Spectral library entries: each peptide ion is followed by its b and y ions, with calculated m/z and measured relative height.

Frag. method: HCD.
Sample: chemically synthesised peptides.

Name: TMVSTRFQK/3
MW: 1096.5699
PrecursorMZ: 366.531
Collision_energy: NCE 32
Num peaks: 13
138.0893 9 y2^2+
147.1128 243 y1
233.0954 90 b2
275.1714 16 y2
340.1979 39 y5^2+
383.7140 186 y6^2+
422.2398 45 y3
433.2481 156 y7^2+
498.7684 20 y8^2+
578.3409 37 y4
679.3886 216 y5
766.4206 999 y6
865.4890 108 y7

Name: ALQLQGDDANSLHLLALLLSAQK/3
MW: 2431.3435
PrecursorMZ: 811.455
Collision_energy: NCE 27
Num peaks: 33
147.1128 18 y1
185.1284 238 b2
275.1714 31 y2
313.1870 773 b3
346.2085 37 y3
426.2711 231 b4
433.2405 83 y4
546.3246 66 y5
554.3297 104 b5
603.8821 38 y11^2+
611.3511 17 b6
659.4086 57 y6
660.4241 26 y12^2+
703.9401 21 y13^2+
726.3781 10 b7
738.8757 13 b14^2+
760.9616 34 y14^2+
772.4927 48 y7
795.4177 12 b15^2+
796.4802 76 y15^2+
843.5298 84 y8
853.9936 115 y16^2+
887.4783 10 b17^2+
911.5071 107 y17^2+
940.0178 999 y18^2+
944.0204 13 b18^2+
956.6139 80 y9
1004.0471 484 y19^2+
1044.0784 52 b20^2+
1060.5891 612 y20^2+
1069.6980 38 y10
1124.6184 90 y21^2+
1206.7568 45 y11

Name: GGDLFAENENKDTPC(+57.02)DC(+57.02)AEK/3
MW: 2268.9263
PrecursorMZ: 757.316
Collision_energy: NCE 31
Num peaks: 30
115.0502 64 b2
147.1128 95 y1
230.0771 588 b3
276.1554 64 y2
343.1612 273 b4
347.1925 67 y3
440.1704 280 y7^2+
490.2296 140 b5
490.6942 19 y8^2+
507.2232 228 y4
561.2667 51 b6
612.2552 40 y10^2+
622.2501 80 y5
669.2767 111 y11^2+
690.3093 17 b7
733.7980 66 y12^2+
782.2808 132 y6
790.8194 281 y13^2+
855.3407 289 y14^2+
879.3335 694 y7
882.3625 181 b16^2+
890.8593 999 y15^2+
964.3935 939 y16^2+
980.3812 183 y8
1020.9355 58 y17^2+
1078.4490 21 y18^2+
1095.4081 194 y9
1223.5031 65 y10
1337.5460 73 y11
1391.6074 39 b13

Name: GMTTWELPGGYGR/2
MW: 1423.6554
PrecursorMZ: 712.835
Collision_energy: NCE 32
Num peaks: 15
175.1190 35 y1
189.0692 70 b2
232.1404 29 y2
290.1169 49 b3
303.6534 9 y6^2+
391.1646 14 b4
395.2037 14 y3
452.2252 16 y4
509.2467 58 y5
606.2994 999 y6
719.3835 369 y7
848.4261 473 y8
1034.5054 333 y9
1135.5531 128 y10
1236.6007 45 y11

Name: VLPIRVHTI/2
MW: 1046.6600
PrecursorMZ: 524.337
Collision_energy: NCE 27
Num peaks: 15
132.1019 30 y1
213.1598 169 b2
233.1496 61 y2
310.2125 7 b3
370.2085 9 y3
408.2661 20 b7^2+
418.2610 999 y7^2+
458.7900 45 b8^2+
474.8031 96 y8^2+
579.3977 12 b5
625.3780 21 y5
678.4661 12 b6
738.4621 29 y6
815.5250 48 b7
835.5148 859 y7

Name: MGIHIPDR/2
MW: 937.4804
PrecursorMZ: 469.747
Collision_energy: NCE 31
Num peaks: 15
175.1190 389 y1
189.0692 123 b2
290.1459 16 y2
302.1533 39 b3
319.1745 869 y5^2+
375.7165 113 y6^2+
387.1987 999 y3
404.2272 254 y7^2+
439.2122 326 b4
500.2827 655 y4
552.2963 150 b5
637.3416 572 y5
750.4257 44 y6
764.3760 27 b7
807.4471 177 y7